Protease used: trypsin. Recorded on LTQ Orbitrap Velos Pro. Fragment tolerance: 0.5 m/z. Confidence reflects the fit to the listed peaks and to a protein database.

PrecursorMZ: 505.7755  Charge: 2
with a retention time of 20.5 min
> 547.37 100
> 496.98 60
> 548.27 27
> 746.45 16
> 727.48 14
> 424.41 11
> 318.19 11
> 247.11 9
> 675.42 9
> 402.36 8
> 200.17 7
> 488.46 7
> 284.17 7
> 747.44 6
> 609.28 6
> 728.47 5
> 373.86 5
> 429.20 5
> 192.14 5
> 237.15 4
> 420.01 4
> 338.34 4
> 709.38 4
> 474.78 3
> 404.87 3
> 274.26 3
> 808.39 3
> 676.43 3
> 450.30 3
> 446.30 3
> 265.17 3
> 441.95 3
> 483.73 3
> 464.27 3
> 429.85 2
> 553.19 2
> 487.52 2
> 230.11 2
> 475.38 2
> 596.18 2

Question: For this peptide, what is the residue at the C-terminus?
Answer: R, arginine.

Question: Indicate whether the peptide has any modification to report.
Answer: No reportable modification.

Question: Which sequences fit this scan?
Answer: YTAKPGAFR [0.99]

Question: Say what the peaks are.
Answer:
547.37  y5
496.98  parent-H2O++
548.27  y5 isotope
746.45  y7
424.41  y8++
318.19  b3-H2O
247.11  b2-H2O
675.42  y6
747.44  y7 isotope
373.86  y7++
237.15  a2
338.34  y6++
274.26  y5++
676.43  y6 isotope
450.30  y4
446.30  b4-H2O
265.17  b2
464.27  b4